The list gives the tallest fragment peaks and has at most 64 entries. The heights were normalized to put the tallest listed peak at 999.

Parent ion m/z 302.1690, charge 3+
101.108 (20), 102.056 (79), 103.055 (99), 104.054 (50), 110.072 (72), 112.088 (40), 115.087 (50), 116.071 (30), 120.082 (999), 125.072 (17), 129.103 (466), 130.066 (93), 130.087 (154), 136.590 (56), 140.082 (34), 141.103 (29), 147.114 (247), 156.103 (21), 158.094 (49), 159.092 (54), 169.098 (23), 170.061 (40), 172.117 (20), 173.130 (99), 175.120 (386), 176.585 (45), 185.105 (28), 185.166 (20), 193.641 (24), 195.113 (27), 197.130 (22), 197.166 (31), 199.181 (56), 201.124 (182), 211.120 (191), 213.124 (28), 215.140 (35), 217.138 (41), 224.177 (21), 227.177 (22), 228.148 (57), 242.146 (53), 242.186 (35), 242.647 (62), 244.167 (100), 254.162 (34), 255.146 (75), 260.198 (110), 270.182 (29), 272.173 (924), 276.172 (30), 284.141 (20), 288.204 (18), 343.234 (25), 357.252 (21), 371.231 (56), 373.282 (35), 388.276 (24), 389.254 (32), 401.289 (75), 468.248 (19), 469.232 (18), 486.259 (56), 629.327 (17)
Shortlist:
#1 FKLEDPR [0.80]
Precursor neutral mass: 903.485 Da
Peak assignments: 101.108 K immonium, 102.056 E immonium, 112.088 R-17 immonium, 120.082 F immonium, 136.590 y2^2, 158.094 y1-17, 175.120 y1, 242.186 int(KL), 254.162 y2-18, 255.146 y2-17, 272.173 y2, 276.172 b2, 371.231 int(KLE), 389.254 b3, 486.259 int(KLED), 629.327 y5

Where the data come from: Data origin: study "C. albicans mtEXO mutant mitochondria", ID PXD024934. The sample was prepared from Candida albicans. Sample details: material: isolated mitochondria; extract: FASP trypsin digest. The peptides result from digestion with trypsin. Which instrument and fragmentation? LTQ Orbitrap Elite and HCD.